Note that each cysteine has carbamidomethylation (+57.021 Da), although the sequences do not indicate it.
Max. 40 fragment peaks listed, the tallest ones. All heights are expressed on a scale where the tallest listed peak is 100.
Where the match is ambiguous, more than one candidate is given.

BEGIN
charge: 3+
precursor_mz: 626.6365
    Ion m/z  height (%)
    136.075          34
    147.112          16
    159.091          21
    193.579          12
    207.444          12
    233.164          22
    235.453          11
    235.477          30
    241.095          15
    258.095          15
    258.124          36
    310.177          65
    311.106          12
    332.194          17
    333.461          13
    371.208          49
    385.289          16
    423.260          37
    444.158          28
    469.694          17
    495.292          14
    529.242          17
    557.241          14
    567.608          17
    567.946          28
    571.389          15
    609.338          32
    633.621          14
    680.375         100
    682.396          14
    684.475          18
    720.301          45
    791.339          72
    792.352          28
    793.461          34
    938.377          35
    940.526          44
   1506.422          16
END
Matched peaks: 147.112 -> y1, 310.177 -> y2, 423.260 -> y3, 609.338 -> y4, 680.375 -> y5, 793.461 -> y6, 940.526 -> y7, 557.241 -> b5, 720.301 -> b6, 791.339 -> b7, 938.377 -> b8, 529.242 -> a5, 258.095 -> internal PC, 258.124 -> internal AW, 332.194 -> internal FIA, 371.208 -> internal IAW, 444.158 -> internal PCGE, 136.075 -> Y immonium, 159.091 -> W immonium, 792.352 -> b7 M+1
Likeliest peptide: LPCGEYAM[+15.9949]FIAWLYK
Est. probability: 99%
Close rivals: none close
Mods: oxidation on M8
Chemical formula: C90H128N18O22S2
Precursor mass error: -0.8 ppm
Explained intensity: 71%
Protein: Condensin-2 complex subunit D3 (NCAPD3, P42695)
Observed mass: 1876.888 Da
Residues whose order the peaks leave open: L1-E5

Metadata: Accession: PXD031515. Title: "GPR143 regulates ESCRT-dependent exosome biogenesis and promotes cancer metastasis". The sample originates from Homo sapiens. Data were collected on Q Exactive.